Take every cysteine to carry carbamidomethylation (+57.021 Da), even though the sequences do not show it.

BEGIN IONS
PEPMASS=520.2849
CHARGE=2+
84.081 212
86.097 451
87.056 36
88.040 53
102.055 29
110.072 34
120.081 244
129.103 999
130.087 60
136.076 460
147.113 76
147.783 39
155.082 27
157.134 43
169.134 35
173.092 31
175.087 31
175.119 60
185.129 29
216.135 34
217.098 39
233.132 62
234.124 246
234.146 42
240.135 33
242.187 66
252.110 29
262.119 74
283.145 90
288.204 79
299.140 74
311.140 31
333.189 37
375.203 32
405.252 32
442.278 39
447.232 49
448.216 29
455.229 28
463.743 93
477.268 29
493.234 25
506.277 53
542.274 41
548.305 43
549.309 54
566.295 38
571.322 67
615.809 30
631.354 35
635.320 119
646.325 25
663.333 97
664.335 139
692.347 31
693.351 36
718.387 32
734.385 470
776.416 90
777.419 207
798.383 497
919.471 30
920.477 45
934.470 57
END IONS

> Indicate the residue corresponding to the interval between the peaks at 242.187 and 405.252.
The peaks are 163.065 apart, matching tyrosine (Y) with residue mass 163.063.

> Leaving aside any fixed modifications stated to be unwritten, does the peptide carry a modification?
Yes, record oxidation on M6.

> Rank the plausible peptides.
LKYEAM(ox)LR
Chance of being right: 99%
Could also be: none

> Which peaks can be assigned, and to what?
84.08  Imm-K-NH3
86.10  Imm-L/I
102.06  Imm-E
136.08  Imm-Y
175.12  y_1
242.19  b_2
288.20  y_2
405.25  b_3
442.28  y_4-CH4SO
455.23  y_7-NH3++
463.74  y_7++
506.28  y_4
571.32  y_5-CH4SO
635.32  y_5
734.39  y_6-CH4SO
798.38  y_6

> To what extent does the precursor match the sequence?
Expected m/z 520.2839; deviation +2.0 ppm.

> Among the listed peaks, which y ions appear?
y1, y2, y4, y5, y6 and y7.

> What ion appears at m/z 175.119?
The m/z 175.119 peak is y_1, meaning the last residue (R), charge 1+.